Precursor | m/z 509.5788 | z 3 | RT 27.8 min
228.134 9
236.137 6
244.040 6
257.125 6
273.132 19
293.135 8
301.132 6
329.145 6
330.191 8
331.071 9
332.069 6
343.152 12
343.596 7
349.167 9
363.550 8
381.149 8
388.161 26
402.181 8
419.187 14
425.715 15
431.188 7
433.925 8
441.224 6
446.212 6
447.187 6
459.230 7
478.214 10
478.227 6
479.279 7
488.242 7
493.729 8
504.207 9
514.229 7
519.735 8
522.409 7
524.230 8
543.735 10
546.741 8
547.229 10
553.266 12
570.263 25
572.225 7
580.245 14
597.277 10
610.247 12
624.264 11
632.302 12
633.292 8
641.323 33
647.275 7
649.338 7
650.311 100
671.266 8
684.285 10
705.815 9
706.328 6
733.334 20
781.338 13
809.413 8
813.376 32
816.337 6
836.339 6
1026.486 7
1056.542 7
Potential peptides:
1. VQVYSHYPGEYGK, very likely, 90%
Mods: none
Share of listed intensity explained: 33%
Backbone bonds with an ion: 4 of 12
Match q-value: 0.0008
Order not fixed by the main ion series: V1-Q2, V3-H6, G9-K13
Assigned peaks: 228.134 -> b2; 349.167 -> b6-NH3(2+); 388.161 -> internal-YSH; 447.187 -> internal-YPGE; 478.227 -> y4-H2O; 504.207 -> internal-PGEYG; 553.266 -> y5; 632.302 -> y6-H2O; 633.292 -> y6-NH3; 650.311 -> y6; 705.815 -> y12-NH3(2+); 813.376 -> y7

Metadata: Enzyme: trypsin. Measurements were performed with timsTOF Pro as the instrument.